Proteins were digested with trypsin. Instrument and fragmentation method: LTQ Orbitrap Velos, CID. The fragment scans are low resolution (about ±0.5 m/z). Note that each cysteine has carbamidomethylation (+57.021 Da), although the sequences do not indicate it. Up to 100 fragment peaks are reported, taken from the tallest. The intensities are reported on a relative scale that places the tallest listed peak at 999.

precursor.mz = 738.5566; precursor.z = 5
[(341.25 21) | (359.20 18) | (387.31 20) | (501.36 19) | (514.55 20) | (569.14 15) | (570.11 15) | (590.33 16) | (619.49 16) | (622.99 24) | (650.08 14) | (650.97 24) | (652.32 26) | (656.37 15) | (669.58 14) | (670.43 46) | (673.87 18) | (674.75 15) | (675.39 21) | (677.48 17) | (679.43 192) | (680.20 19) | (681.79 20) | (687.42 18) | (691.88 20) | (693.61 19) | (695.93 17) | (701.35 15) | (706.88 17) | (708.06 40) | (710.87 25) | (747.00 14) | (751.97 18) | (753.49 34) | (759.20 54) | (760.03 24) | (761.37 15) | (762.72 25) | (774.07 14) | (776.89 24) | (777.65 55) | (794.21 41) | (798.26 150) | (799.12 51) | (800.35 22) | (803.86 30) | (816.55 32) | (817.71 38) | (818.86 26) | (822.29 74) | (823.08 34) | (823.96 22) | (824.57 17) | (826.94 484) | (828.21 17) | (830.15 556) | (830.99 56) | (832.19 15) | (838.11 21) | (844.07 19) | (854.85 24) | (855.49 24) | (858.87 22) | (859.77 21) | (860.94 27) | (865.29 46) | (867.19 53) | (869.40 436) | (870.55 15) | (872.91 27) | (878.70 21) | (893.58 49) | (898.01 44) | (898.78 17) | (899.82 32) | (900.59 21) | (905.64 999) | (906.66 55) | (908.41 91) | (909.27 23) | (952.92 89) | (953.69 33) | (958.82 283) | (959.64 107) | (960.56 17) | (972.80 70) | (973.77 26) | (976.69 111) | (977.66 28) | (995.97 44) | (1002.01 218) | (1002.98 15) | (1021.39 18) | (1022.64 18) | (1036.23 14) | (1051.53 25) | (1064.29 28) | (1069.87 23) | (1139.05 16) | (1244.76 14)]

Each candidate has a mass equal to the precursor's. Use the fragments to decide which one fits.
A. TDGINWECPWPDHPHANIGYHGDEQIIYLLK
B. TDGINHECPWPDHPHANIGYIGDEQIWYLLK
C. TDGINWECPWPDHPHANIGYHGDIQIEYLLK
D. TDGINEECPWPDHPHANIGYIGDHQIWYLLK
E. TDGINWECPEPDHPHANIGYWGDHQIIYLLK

TDGINWECPEPDHPHANIGYWGDHQIIYLLK, listed as E.

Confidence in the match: secure
Peak assignments: 830.15 (y(21)^3) | 958.82 (y(24)^3 +CPE) | 387.31 (b(4)) | 893.58 (b(15)^2) | 798.26 (b(7)-H2O) | 908.41 (y(15)-H2O^2 or y(15)-NH3^2) | 799.12 (b(7)-H2O isotope)